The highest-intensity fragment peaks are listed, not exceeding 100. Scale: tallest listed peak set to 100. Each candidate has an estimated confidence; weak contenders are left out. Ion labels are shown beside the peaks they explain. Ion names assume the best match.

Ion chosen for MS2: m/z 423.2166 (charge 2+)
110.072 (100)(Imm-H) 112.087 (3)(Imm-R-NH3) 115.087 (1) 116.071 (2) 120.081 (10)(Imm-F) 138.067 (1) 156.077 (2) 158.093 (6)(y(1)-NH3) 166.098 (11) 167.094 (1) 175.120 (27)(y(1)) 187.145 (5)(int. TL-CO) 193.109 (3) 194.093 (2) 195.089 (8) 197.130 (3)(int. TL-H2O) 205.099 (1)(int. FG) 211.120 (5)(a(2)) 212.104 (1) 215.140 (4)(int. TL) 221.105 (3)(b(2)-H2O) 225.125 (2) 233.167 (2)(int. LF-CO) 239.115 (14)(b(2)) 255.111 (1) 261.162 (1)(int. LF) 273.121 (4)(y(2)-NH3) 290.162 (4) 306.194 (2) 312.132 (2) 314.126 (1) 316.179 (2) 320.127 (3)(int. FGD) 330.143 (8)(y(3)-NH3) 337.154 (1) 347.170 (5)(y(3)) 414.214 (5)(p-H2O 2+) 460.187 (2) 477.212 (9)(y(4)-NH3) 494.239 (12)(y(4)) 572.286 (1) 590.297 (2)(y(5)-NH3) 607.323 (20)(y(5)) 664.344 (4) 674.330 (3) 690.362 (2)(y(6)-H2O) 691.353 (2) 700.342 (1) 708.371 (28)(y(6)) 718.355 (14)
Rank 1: HTLFGDR (confidence 0.99)
Modifications: none; Elemental formula: C37H56N12O11; Share of listed intensity explained: 79%; Backbone bonds with an ion: 5 of 6; Protein: Albumin (ALB, A0A6J2DJK1); Position in protein: 91-97; Taxon: Zalophus californianus; Precursor neutral mass: 844.419 Da; Cleavage: one end was not made by the enzyme; Order not fixed by the main ion series: G5-D6

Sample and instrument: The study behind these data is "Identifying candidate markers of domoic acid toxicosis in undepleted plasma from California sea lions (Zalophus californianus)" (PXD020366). Sample from Zalophus californianus. Experimental condition: material: plasma, undepleted. Digestion was done with trypsin. The experiment used Orbitrap Fusion Lumos as its mass spectrometer.